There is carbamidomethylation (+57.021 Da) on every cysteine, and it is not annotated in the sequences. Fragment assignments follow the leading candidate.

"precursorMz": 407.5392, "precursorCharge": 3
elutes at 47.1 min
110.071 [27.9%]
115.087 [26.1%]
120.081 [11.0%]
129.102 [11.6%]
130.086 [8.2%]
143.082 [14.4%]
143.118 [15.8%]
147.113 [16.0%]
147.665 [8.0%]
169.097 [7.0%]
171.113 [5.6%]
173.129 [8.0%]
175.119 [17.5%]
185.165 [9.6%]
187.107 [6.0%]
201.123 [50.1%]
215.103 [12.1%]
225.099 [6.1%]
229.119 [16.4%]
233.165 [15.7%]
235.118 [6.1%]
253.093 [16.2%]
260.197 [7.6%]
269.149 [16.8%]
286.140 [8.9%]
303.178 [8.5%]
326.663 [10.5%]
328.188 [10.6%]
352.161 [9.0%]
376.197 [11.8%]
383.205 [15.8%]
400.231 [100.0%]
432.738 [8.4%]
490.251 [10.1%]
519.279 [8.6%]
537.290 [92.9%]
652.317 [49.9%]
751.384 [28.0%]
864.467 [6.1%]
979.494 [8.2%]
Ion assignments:
- 147.113: y1+
- 537.290: y9++
- 129.102: y1-H2O+
- 130.086: y1-NH3+
- 110.071: imm(H)
Top candidate: M[+15.9949]M[+15.9949]ITLDHVTK (60%)
Neutral mass: 1219.596 Da
Further peaks fit a co-eluting peptide: AAVDLVDHPGAR (3+, m/z 407.55): b2+ 143.082, y1+ 175.119, y3+ 303.178, y4+ 400.231, y6+ 652.317, y7+ 751.384, y8+ 864.467, y9+ 979.494

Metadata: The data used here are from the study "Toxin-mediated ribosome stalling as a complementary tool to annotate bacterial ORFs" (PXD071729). Taxonomy: Mycobacterium tuberculosis H37Rv. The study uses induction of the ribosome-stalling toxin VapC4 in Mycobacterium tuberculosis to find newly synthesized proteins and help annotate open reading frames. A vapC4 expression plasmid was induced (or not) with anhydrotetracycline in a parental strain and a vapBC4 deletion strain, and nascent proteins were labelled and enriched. Protein digestion was performed with trypsin. Recorded on Orbitrap Eclipse.